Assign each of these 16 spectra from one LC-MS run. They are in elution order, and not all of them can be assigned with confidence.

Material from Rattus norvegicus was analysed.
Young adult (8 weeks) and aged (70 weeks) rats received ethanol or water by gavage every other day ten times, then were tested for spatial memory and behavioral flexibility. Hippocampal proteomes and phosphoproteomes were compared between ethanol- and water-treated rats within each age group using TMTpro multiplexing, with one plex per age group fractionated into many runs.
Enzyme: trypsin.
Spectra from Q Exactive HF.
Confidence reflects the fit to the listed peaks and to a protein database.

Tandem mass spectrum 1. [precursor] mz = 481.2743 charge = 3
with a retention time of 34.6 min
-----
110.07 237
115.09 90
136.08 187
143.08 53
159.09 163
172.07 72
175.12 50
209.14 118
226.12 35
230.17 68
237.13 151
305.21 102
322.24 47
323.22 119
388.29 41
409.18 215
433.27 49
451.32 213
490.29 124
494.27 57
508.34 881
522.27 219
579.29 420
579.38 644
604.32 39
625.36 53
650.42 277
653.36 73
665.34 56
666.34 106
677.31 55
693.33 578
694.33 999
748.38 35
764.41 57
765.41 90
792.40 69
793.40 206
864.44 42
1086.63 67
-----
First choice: HVGDLGNVAAGK[TMTpro], 0.99
Formula: C56[13C]7H105N17[15N]2O19
Stretches of unproven order: H1-V2, G3-D4
Fragment assignments: 451.32 -> y(1)+, 508.34 -> y(2)+, 579.38 -> y(3)+, 650.42 -> y(4)+, 237.13 -> b(2)+, 409.18 -> b(4)+, 522.27 -> b(5)+, 579.29 -> b(6)+, 693.33 -> b(7)+, 792.40 -> b(8)+, 209.14 -> a(2)+, 494.27 -> a(5)+, 665.34 -> a(7)+, 764.41 -> a(8)+, 115.09 -> AA-CO internal, 143.08 -> AA internal, 172.07 -> GN internal, 110.07 -> immonium H, 305.21 -> intact tag

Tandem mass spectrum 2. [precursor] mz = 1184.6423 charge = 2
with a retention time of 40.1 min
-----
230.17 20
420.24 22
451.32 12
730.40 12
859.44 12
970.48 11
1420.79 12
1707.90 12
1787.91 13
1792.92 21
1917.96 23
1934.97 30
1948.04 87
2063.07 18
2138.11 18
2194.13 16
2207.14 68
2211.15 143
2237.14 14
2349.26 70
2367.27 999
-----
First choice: [TMTpro]-DLQSAEK[TMTpro]EEQEK[TMTpro] + a sodium ion in place of a proton (+21.982 Da) (site open), 0.40
Fragment assignments: 451.32 -> y(1)+, 730.40 -> y(3)+, 859.44 -> y(4)+, 1420.79 -> y(6)+, 1707.90 -> y(9)+, 420.24 -> b(1)+, 1917.96 -> b(11)+, 970.48 -> y(5)-H2O+

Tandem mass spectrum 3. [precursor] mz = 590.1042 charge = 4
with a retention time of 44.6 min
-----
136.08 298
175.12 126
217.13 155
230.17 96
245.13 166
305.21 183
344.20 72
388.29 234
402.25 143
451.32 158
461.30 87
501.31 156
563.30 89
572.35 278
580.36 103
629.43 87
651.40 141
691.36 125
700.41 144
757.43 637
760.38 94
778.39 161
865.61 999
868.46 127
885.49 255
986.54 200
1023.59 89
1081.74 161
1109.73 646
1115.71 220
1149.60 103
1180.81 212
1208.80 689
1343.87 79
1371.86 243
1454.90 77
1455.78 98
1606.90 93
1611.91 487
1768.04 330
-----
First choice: K[TMTpro]K[TMTpro]PFVYTQGQAVLNR, 0.99
Formula: C96[13C]14H179N25[15N]4O27
Protein's organism: Rattus norvegicus
Stretches of unproven order: P3-F4, L13-N14
Fragment assignments: 175.12 -> y(1)+, 402.25 -> y(3)+, 501.31 -> y(4)+, 572.35 -> y(5)+, 700.41 -> y(6)+, 757.43 -> y(7)+, 885.49 -> y(8)+, 986.54 -> y(9)+, 1149.60 -> y(10)+, 865.61 -> b(2)+, 1109.73 -> b(4)+, 1208.80 -> b(5)+, 1371.86 -> b(6)+, 868.46 -> y(8)-NH3+, 1454.90 -> b(7)-H2O+, 1768.04 -> b(10)-H2O+, 1081.74 -> a(4)+, 1180.81 -> a(5)+, 1343.87 -> a(6)+, 217.13 -> PF-CO internal, 245.13 -> PF internal, 344.20 -> PFV internal, 136.08 -> immonium Y, 305.21 -> intact tag

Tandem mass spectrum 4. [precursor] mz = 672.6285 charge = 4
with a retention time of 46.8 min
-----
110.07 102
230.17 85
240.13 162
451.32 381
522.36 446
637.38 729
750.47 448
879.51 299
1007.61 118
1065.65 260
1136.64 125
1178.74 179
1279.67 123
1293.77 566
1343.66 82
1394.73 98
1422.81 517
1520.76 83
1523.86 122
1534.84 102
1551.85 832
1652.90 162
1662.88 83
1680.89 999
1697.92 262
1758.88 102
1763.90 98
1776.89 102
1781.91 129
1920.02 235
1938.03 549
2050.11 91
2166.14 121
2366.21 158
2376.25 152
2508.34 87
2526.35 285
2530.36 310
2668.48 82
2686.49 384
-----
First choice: [TMTpro]-KQAELDEEEK[TMTpro]EIDAK[TMTpro], 0.55; else K[TMTpro]QAELDEEEK[TMTpro]EIDAK[TMTpro], 0.35
Fragment assignments (top candidate): 451.32 -> y(1)+, 522.36 -> y(2)+, 637.38 -> y(3)+, 750.47 -> y(4)+, 879.51 -> y(5)+, 1938.03 -> b(11)+, 2166.14 -> b(13)+, 1920.02 -> b(11)-H2O+

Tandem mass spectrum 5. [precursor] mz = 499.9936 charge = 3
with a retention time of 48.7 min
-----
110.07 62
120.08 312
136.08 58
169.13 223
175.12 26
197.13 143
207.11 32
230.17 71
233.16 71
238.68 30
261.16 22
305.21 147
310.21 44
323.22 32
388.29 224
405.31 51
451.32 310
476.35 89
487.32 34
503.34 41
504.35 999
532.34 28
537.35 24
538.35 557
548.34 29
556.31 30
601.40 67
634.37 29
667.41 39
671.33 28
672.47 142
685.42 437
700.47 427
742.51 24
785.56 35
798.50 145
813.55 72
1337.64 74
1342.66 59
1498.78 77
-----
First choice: K[TMTpro]APVLFSK[TMTpro], 0.85; else [TMTpro]-KAPVLFSK[TMTpro], 0.10
Formula: C59[13C]14H122N12[15N]4O16
Protein's organism: Rattus norvegicus
Stretches of unproven order: K1-A2
Fragment assignments (top candidate): 451.32 -> y(1)+, 538.35 -> y(2)+, 685.42 -> y(3)+, 798.50 -> y(4)+, 504.35 -> b(2)+, 601.40 -> b(3)+, 700.47 -> b(4)+, 813.55 -> b(5)+, 667.41 -> y(3)-H2O+, 487.32 -> b(2)-NH3+, 405.31 -> a(1)+, 476.35 -> a(2)+, 672.47 -> a(4)+, 785.56 -> a(5)+, 169.13 -> PV-CO internal, 197.13 -> PV internal, 233.16 -> LF-CO internal, 261.16 -> LF internal, 310.21 -> PVL internal, 120.08 -> immonium F, 305.21 -> intact tag

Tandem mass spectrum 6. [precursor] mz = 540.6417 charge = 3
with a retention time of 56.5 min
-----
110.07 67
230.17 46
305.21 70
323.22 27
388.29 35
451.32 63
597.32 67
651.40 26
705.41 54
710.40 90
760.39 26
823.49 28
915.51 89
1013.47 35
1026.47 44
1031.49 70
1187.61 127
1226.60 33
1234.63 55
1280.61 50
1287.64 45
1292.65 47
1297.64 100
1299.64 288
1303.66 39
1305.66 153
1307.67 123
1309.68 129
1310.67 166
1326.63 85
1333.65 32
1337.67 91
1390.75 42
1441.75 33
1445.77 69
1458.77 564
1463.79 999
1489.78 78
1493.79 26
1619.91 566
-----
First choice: none found

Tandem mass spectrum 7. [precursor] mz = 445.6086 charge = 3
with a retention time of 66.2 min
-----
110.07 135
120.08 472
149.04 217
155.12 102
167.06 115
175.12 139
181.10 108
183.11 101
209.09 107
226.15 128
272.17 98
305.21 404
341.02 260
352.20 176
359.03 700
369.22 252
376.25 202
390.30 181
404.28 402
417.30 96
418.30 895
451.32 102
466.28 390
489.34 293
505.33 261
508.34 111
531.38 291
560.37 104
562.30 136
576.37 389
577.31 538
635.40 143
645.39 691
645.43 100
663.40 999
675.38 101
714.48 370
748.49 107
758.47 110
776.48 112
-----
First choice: [TMTpro]-LLNIQ[Ammonia-loss]PPPR, 0.70; else [TMTpro]-LLN[Ammonia-loss]IQPPPR, 0.05
Fragment assignments (top candidate): 175.12 -> y(1)+, 272.17 -> y(2)+, 369.22 -> y(3)+, 466.28 -> y(4)+, 577.31 -> y(5)+, 418.30 -> b(1)+, 531.38 -> b(2)+, 645.43 -> b(3)+, 352.20 -> y(3)-NH3+, 390.30 -> a(1)+, 305.21 -> intact tag

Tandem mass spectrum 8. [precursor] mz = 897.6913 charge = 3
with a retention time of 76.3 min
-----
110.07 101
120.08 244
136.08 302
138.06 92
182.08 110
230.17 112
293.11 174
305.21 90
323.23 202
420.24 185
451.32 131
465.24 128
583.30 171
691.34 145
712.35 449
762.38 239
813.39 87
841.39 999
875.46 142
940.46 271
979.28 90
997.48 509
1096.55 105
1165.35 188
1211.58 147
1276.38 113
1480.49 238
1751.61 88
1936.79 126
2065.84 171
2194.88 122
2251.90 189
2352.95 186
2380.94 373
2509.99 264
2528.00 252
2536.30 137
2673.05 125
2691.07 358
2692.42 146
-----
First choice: unknown

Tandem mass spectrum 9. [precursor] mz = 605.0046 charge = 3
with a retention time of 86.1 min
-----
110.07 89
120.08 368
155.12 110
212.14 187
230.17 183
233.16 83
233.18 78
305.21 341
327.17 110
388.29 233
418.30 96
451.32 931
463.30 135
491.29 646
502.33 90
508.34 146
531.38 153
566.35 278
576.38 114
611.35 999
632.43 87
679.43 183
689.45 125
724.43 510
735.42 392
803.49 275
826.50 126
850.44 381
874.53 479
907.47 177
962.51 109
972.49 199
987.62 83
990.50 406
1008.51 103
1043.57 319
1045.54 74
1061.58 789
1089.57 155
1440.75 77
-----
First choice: [TMTpro]-WLMDGT[Dehydrated]VLC[Carbamidomethyl]K[TMTpro], 0.90
Formula: C70[13C]14H135N15[15N]4O20S2
Protein's organism: Rattus norvegicus
Stretches of unproven order: L2-M3
Fragment assignments: 451.32 -> y(1)+, 611.35 -> y(2)+, 724.43 -> y(3)+, 491.29 -> b(1)+, 735.42 -> b(3)+, 850.44 -> b(4)+, 907.47 -> b(5)+, 990.50 -> b(6)+, 1089.57 -> b(7)+, 972.49 -> b(6)-H2O+, 463.30 -> a(1)+, 576.38 -> a(2)+, 962.51 -> a(6)+, 1061.58 -> a(7)+, 305.21 -> intact tag

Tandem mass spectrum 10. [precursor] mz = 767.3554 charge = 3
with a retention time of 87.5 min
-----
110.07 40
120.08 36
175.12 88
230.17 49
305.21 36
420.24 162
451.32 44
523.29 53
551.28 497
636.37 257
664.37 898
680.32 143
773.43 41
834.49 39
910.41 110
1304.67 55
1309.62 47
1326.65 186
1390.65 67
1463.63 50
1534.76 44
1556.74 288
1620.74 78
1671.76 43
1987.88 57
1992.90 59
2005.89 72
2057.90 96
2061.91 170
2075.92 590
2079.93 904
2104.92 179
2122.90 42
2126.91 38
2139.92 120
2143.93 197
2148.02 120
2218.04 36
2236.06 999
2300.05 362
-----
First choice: [TMTpro]-MEDTEPFSAELLSAM[Oxidation]MR with a sodium ion in place of a proton (+21.982 Da); the site is not settled, 0.15; else [TMTpro]-MEDTEPFSAELLSAMM[Oxidation]R + a sodium ion in place of a proton (+21.982 Da) (site open), 0.15
Fragment assignments (top candidate): 175.12 -> y(1)+, 1390.65 -> y(12)+, 1620.74 -> y(14)+, 680.32 -> b(3)+, 910.41 -> b(5)+, 1463.63 -> b(10)+, 773.43 -> y(7)-CH4SO+, 1326.65 -> y(12)-CH4SO+, 1556.74 -> y(14)-CH4SO+, 1671.76 -> y(15)-CH4SO+, 2300.05 -> prec+, 120.08 -> immonium F, 305.21 -> intact tag

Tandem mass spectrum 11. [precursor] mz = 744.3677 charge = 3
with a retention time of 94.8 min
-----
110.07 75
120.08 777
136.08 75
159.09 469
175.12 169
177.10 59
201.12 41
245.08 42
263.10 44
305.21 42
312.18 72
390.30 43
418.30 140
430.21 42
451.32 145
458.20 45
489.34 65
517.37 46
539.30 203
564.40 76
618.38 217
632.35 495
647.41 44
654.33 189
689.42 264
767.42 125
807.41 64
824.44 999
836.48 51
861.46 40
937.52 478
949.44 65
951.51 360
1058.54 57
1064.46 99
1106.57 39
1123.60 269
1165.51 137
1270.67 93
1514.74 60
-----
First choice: [TMTpro]-LAEAFDITDDSDPFNVR with an M+2 precursor, 0.90
Formula: C92[13C]7H150N22[15N]2O34
Protein's organism: Rattus norvegicus
Stretches of unproven order: D10-D12, P13-V16
Fragment assignments: 175.12 -> y(1)+, 632.35 -> y(5)+, 949.44 -> y(8)+, 1064.46 -> y(9)+, 1165.51 -> y(10)+, 418.30 -> b(1)+, 489.34 -> b(2)+, 618.38 -> b(3)+, 689.42 -> b(4)+, 836.48 -> b(5)+, 951.51 -> b(6)+, 390.30 -> a(1)+, 263.10 -> FD internal, 120.08 -> immonium F, 305.21 -> intact tag

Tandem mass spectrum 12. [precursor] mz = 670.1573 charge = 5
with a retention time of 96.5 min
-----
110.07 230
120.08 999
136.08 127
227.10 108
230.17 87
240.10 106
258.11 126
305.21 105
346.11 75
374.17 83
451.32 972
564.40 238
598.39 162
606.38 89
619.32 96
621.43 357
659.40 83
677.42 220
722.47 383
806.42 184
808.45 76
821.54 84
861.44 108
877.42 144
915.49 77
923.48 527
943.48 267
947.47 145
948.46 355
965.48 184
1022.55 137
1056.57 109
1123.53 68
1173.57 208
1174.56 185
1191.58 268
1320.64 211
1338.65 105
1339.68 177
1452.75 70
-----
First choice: QFAPIHAEAPEFIEM[Oxidation]SVEQEILVTGIK[TMTpro], 0.90
Formula: C146[13C]7H241N33[15N]2O46S
Stretches of unproven order: Q1-A9, P10-E11, I13-L22
Fragment assignments: 451.32 -> y(1)+, 564.40 -> y(2)+, 621.43 -> y(3)+, 722.47 -> y(4)+, 821.54 -> y(5)+, 965.48 -> b(9)+, 1191.58 -> b(11)+, 1338.65 -> b(12)+, 877.42 -> b(8)-NH3+, 947.47 -> b(9)-H2O+, 948.46 -> b(9)-NH3+, 1173.57 -> b(11)-H2O+, 1174.56 -> b(11)-NH3+, 1320.64 -> b(12)-H2O+, 227.10 -> PE internal, 240.10 -> EQ-H2O internal, 258.11 -> EQ internal, 374.17 -> PEF internal, 619.32 -> PIHAEA internal, 110.07 -> immonium H, 120.08 -> immonium F, 305.21 -> intact tag

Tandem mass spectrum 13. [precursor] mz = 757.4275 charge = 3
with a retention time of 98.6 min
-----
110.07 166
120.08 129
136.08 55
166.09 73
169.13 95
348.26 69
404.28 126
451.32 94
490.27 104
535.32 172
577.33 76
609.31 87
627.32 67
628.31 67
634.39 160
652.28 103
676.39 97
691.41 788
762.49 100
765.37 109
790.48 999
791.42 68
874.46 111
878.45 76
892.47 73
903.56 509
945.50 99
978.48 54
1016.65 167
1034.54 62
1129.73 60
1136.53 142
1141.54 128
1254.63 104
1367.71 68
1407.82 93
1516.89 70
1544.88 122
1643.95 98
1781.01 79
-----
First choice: [TMTpro]-VMVGVIILYDHVHPVGAF, 0.99
Formula: C102[13C]7H169N23[15N]2O25S
Specificity: one end was not made by the enzyme
Stretches of unproven order: P14-A17
Fragment assignments: 166.09 -> y(1)+, 490.27 -> y(5)+, 627.32 -> y(6)+, 978.48 -> y(9)+, 1141.54 -> y(10)+, 1254.63 -> y(11)+, 1367.71 -> y(12)+, 404.28 -> b(1)+, 535.32 -> b(2)+, 634.39 -> b(3)+, 691.41 -> b(4)+, 790.48 -> b(5)+, 903.56 -> b(6)+, 1016.65 -> b(7)+, 1129.73 -> b(8)+, 1407.82 -> b(10)+, 1544.88 -> b(11)+, 1643.95 -> b(12)+, 1781.01 -> b(13)+, 762.49 -> a(5)+, 1516.89 -> a(11)+, 110.07 -> immonium H, 120.08 -> immonium F, 136.08 -> immonium Y

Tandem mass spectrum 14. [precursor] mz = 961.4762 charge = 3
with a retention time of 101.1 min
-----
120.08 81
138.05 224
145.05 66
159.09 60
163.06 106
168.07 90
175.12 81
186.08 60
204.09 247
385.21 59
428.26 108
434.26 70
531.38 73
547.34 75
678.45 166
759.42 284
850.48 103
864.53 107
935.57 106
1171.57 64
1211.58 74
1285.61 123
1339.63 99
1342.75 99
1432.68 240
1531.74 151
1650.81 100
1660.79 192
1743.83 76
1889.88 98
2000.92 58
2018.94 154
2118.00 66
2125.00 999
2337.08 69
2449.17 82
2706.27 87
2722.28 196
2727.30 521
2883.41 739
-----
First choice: unidentified

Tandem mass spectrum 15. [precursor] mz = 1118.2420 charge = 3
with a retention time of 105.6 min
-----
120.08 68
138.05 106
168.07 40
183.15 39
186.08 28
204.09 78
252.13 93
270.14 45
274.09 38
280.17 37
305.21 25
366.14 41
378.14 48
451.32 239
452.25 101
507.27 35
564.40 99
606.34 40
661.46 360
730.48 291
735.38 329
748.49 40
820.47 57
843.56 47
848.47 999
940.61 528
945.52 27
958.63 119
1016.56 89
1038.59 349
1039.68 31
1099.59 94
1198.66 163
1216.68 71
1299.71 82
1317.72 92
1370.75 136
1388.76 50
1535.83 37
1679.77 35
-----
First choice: [TMTpro]-SDVEIPATVTAFSFEDDSVPLS[Phospho]PLK[TMTpro], 0.95
Formula: C136[13C]14H237N28[15N]4O51P
Protein's organism: Rattus norvegicus
Stretches of unproven order: S1-D2, T8-V9, S13-V19, P20-S22
Fragment assignments: 451.32 -> y(1)+, 564.40 -> y(2)+, 661.46 -> y(3)+, 1038.59 -> y(6)+, 507.27 -> b(2)+, 606.34 -> b(3)+, 735.38 -> b(4)+, 848.47 -> b(5)+, 945.52 -> b(6)+, 1016.56 -> b(7)+, 1216.68 -> b(9)+, 1317.72 -> b(10)+, 1388.76 -> b(11)+, 1535.83 -> b(12)+, 730.48 -> y(4)-H3PO4+, 843.56 -> y(5)-H3PO4+, 940.61 -> y(6)-H3PO4+, 1039.68 -> y(7)-H3PO4+, 1099.59 -> b(8)-H2O+, 1198.66 -> b(9)-H2O+, 1299.71 -> b(10)-H2O+, 1370.75 -> b(11)-H2O+, 820.47 -> a(5)+, 252.13 -> PAT-H2O internal, 270.14 -> PAT internal, 378.14 -> PLS[Phospho] internal, 120.08 -> immonium F, 305.21 -> intact tag

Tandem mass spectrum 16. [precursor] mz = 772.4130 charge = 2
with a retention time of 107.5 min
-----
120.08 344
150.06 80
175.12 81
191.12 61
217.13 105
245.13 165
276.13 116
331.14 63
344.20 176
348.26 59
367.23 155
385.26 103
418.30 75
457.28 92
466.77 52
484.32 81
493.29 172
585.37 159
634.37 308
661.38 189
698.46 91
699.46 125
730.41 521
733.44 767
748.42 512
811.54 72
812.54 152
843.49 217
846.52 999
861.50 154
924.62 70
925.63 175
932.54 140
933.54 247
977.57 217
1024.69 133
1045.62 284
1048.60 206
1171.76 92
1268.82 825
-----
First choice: [TMTpro]-ITDVIMAFQAM, 0.99
Formula: C63[13C]7H115N13[15N]2O19S2
Specificity: one end was not made by the enzyme
Stretches of unproven order: T2-D3, F8-A10
Fragment assignments: 150.06 -> y(1)+, 418.30 -> b(1)+, 634.37 -> b(3)+, 733.44 -> b(4)+, 846.52 -> b(5)+, 977.57 -> b(6)+, 1048.60 -> b(7)+, 331.14 -> y(3)-H2O+, 120.08 -> immonium F